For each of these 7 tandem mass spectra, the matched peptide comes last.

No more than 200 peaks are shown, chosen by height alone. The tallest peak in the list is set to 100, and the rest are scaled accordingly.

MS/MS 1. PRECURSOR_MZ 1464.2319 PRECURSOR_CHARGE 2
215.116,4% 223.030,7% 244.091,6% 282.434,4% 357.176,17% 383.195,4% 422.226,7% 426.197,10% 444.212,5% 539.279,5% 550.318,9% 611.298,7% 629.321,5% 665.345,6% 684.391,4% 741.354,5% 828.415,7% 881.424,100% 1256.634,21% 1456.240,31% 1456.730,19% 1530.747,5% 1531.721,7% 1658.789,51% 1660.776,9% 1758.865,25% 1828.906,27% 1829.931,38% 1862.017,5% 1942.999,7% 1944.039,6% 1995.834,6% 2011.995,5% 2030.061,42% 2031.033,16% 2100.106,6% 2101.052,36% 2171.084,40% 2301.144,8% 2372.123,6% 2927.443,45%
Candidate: QDISLAEAASLAVEC(cam)IYLVSEDKSSTK, very likely
Source protein: Proteasome subunit alpha (psmA1, A0A060HMB0)
Fragment assignments:
| m/z | ion |
|---|---|
| 244.091 | b2 |
| 357.176 | b3 |
| 422.226 | y4 |
| 426.197 | b4-H2O |
| 444.212 | b4 |
| 539.279 | b5-H2O |
| 550.318 | y5 |
| 611.298 | b6-NH3 |
| 665.345 | y6 |
| 828.415 | b8 |
| 881.424 | y8 |
| 1256.634 | y11 |
| 1658.789 | y14 |
| 1828.906 | y16 |
| 2011.995 | y18-NH3 |
| 2171.084 | y20 |
| 2927.443 | p |

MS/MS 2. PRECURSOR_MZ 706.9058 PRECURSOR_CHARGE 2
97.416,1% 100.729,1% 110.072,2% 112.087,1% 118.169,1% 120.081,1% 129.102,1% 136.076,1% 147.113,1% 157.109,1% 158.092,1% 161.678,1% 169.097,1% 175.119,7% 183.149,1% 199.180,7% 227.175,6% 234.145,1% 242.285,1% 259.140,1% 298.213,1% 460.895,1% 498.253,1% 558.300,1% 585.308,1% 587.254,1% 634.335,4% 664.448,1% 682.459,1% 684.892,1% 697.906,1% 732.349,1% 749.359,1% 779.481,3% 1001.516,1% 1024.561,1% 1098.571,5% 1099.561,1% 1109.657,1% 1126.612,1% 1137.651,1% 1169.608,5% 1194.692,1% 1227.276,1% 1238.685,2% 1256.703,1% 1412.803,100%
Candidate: IIAPIRDMNLTR, very likely
Source protein: Argininosuccinate synthase (argG, A0A060HL48)
Fragment assignments:
| m/z | ion |
|---|---|
| 112.087 | imm(R-NH3) |
| 157.109 | y1-H2O |
| 158.092 | y1-NH3 |
| 175.119 | y1 |
| 199.180 | a2 |
| 227.175 | b2 |
| 259.140 | y2-NH3 |
| 298.213 | b3 |
| 558.300 | y9^2 |
| 585.308 | y10-NH3^2 |
| 634.335 | y5 |
| 664.448 | b6 |
| 697.906 | p-H2O^2 |
| 749.359 | y6 |
| 779.481 | b7 |
| 1001.516 | y8-NH3 |
| 1024.561 | b9 |
| 1098.571 | y9-NH3 |
| 1137.651 | b10 |
| 1169.608 | y10-NH3 |
| 1238.685 | b11 |
| 1412.803 | p |

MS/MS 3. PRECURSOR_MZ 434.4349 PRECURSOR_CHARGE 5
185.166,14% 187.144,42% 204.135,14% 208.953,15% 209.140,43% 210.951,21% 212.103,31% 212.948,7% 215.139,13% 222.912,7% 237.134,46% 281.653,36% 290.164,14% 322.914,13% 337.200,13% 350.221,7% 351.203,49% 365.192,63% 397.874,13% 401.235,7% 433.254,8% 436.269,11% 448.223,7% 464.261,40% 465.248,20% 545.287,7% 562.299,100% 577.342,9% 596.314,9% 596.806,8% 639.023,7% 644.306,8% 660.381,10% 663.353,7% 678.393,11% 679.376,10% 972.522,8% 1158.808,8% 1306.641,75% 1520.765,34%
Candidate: AGGIHVLTIDDREKTPNFGK, very likely
Source protein: 50S ribosomal protein L3 (rpl3p, A0A060HGI5)
Fragment assignments:
| m/z | ion |
|---|---|
| 187.144 | int(LT-CO) |
| 204.135 | y2 |
| 209.140 | int(HV-CO) |
| 212.103 | int(PN) |
| 215.139 | int(LT) |
| 237.134 | int(HV) |
| 281.653 | y5^2 |
| 350.221 | int(IHV) |
| 351.203 | y3 |
| 365.192 | int(GGIH) |
| 397.874 | y10^3 |
| 448.223 | y4-NH3 |
| 465.248 | y4 |
| 545.287 | y14^3 |
| 562.299 | y5 |
| 596.314 | y10^2 |
| 663.353 | y6 |
| 1306.641 | y11 |
| 1520.765 | y13 |

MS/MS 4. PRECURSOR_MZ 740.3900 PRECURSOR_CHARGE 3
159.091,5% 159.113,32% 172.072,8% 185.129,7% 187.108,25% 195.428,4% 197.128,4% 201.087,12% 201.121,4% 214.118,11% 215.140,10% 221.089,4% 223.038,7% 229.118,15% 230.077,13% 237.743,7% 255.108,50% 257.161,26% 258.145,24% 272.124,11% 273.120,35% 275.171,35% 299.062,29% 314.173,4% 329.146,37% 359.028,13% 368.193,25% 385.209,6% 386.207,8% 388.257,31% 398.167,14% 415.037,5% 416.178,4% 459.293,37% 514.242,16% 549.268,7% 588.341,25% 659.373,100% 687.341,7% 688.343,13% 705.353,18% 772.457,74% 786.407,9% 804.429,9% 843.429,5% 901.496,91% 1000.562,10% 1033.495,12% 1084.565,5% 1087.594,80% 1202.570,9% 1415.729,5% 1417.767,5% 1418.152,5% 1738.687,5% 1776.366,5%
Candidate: NGTLYGVVNDVSVELAEAIQK, near certain
Source protein: Glutamate-1-semialdehyde 2,1-aminomutase (hemL1, A0A060HG29)
Fragment assignments:
| m/z | ion |
|---|---|
| 159.113 | int(VS-CO) |
| 172.072 | b2 |
| 185.129 | int(LA) |
| 187.108 | int(VS) |
| 197.128 | int(TL-H2O) |
| 201.087 | int(AE) |
| 201.121 | int(VE-CO) |
| 214.118 | int(VN) |
| 215.140 | int(TL) |
| 229.118 | int(VE) |
| 230.077 | int(ND) |
| 255.108 | b3-H2O |
| 257.161 | y2-H2O |
| 258.145 | y2-NH3 |
| 272.124 | int(AEA) |
| 273.120 | b3 |
| 275.171 | y2 |
| 314.173 | int(ELA) |
| 329.146 | int(VND) |
| 368.193 | b4-H2O |
| 385.209 | int(LAEA) |
| 386.207 | b4 |
| 388.257 | y3 |
| 416.178 | int(NDVS) |
| 459.293 | y4 |
| 549.268 | b5 |
| 588.341 | y5 |
| 659.373 | y6 |
| 687.341 | b7-H2O |
| 705.353 | b7 |
| 772.457 | y7 |
| 786.407 | b8-H2O |
| 804.429 | b8 |
| 901.496 | y8 |
| 1000.562 | y9 |
| 1033.495 | b10 |
| 1087.594 | y10 |
| 1202.570 | b12-NH3 |
| 1415.729 | y13 |

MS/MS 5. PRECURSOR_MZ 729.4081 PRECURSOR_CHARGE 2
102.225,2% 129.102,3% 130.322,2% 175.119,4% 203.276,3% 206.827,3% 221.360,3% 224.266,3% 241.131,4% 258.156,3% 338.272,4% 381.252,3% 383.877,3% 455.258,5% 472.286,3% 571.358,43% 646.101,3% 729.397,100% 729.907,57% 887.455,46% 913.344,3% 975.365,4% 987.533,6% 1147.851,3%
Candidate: TRNVSTIDVPISR, very likely
Source protein: DNA/RNA-binding protein Alba (albA, A0A060HMU9)
Fragment assignments:
| m/z | ion |
|---|---|
| 175.119 | y1 |
| 241.131 | b2-NH3 |
| 258.156 | b2 |
| 455.258 | y4-NH3 |
| 472.286 | y4 |
| 571.358 | y5 |
| 887.455 | b8 |
| 987.533 | y9 |

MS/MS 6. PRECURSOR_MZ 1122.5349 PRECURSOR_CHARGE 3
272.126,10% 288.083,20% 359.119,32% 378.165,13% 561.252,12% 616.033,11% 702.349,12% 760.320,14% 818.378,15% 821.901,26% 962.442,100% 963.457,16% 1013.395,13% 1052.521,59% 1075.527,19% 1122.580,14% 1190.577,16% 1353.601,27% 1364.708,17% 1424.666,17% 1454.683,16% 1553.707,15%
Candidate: TISTGSASDGKIFVYDVAEAYDIGSKEAGDDAL, very likely
Source protein: Nitrogen regulatory protein P-II (NVIE_014570, A0A060HJJ5)
Fragment assignments:
| m/z | ion |
|---|---|
| 272.126 | int(AEA) |
| 288.083 | int(GDD) |
| 359.119 | int(AGDD) |
| 378.165 | int(VYD) |
| 561.252 | y6 |
| 818.378 | y8 |
| 821.901 | b16^2 |
| 962.442 | y10 |
| 1075.527 | y11 |
| 1190.577 | y12 |
| 1353.601 | y13 |
| 1364.708 | b14 |
| 1424.666 | y14 |
| 1553.707 | y15 |

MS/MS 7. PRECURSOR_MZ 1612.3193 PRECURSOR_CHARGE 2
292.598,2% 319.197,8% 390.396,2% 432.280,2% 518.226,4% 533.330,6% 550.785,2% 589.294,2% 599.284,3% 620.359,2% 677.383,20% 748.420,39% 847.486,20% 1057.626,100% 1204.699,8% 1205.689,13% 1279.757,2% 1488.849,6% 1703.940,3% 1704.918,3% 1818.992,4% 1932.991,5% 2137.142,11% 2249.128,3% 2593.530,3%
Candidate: MTIGDVGQSAQGFLDSQGNLFPIVAGSTLTAK, very likely
Source protein: Water stress and hypersensitive response domain-containing protein (NVIE_027880, A0A060HPK0)
Fragment assignments:
| m/z | ion |
|---|---|
| 319.197 | y3 |
| 432.280 | y4 |
| 518.226 | b5 |
| 533.330 | y5 |
| 599.284 | b6-H2O |
| 620.359 | y6 |
| 677.383 | y7 |
| 748.420 | y8 |
| 847.486 | y9 |
| 1057.626 | y11 |
| 1204.699 | y12 |
| 1488.849 | y15 |
| 1703.940 | y17 |
| 1818.992 | y18 |

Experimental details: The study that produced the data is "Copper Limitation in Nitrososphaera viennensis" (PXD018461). The sample comes from Nitrososphaera viennensis EN76. Proteolytic enzyme: trypsin. Spectra from Q Exactive Plus. The software merged each recognised isotope cluster into one peak at charge 1.